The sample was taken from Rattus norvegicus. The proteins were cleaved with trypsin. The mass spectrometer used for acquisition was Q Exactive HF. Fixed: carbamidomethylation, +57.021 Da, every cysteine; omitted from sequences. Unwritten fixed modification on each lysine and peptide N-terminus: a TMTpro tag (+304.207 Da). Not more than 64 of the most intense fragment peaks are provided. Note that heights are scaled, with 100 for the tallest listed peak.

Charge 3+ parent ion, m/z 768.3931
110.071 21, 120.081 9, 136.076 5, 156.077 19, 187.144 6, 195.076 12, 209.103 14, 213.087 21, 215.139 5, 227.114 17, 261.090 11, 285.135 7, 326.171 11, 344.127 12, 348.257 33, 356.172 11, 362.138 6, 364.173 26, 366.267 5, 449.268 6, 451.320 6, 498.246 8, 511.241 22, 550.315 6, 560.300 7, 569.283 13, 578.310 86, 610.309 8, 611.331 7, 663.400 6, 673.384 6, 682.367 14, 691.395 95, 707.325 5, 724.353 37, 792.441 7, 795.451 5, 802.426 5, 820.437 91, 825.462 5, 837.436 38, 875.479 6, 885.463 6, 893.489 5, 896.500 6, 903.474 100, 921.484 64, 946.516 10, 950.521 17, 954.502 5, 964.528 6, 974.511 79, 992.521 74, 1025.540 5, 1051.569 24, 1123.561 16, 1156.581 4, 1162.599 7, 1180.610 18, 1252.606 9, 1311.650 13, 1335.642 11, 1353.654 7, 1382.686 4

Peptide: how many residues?
Number of residues: 18.

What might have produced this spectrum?
GSELETAMETLINVFHAH (prob. 99%)

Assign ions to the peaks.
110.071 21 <H immonium>, 120.081 9 <F immonium>, 136.076 5 <?>, 156.077 19 <y1>, 187.144 6 <TL-CO internal>, 195.076 12 <?>, 209.103 14 <y2-H2O>, 213.087 21 <?>, 215.139 5 <TL internal>, 227.114 17 <y2>, 261.090 11 <ME internal>, 285.135 7 <FH internal>, 326.171 11 <?>, 344.127 12 <MET-H2O internal>, 348.257 33 <?>, 356.172 11 <FHA internal>, 362.138 6 <MET internal>, 364.173 26 <y3>, 366.267 5 <?>, 449.268 6 <b2>, 451.320 6 <?>, 498.246 8 <NVFH internal>, 511.241 22 <y4>, 550.315 6 <a3>, 560.300 7 <b3-H2O>, 569.283 13 <?>, 578.310 86 <b3>, 610.309 8 <y5>, 611.331 7 <?>, 663.400 6 <a4>, 673.384 6 <b4-H2O>, 682.367 14 <?>, 691.395 95 <b4>, 707.325 5 <y6-NH3>, 724.353 37 <y6>, 792.441 7 <a5>, 795.451 5 <?>, 802.426 5 <b5-H2O>, 820.437 91 <b5>, 825.462 5 <?>, 837.436 38 <y7>, 875.479 6 <?>, 885.463 6 <?>, 893.489 5 <a6>, 896.500 6 <?>, 903.474 100 <b6-H2O>, 921.484 64 <b6>, 946.516 10 <?>, 950.521 17 <y8>, 954.502 5 <?>, 964.528 6 <a7>, 974.511 79 <b7-H2O>, 992.521 74 <b7>, 1025.540 5 <?>, 1051.569 24 <y9>, 1123.561 16 <b8>, 1156.581 4 <?>, 1162.599 7 <y10-H2O>, 1180.610 18 <y10>, 1252.606 9 <b9>, 1311.650 13 <y11>, 1335.642 11 <b10-H2O>, 1353.654 7 <b10>, 1382.686 4 <y12>

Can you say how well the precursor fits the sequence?
The calculated m/z equals 768.3936; accordingly, the error equals -0.6 ppm.

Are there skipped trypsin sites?
There are none.

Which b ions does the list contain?
b2, b3, b4, b5, b6, b7, b8, b9 and b10.

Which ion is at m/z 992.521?
Peak at m/z 992.521, assigned b7: the first 7 residues (GSELETA), charge 1+.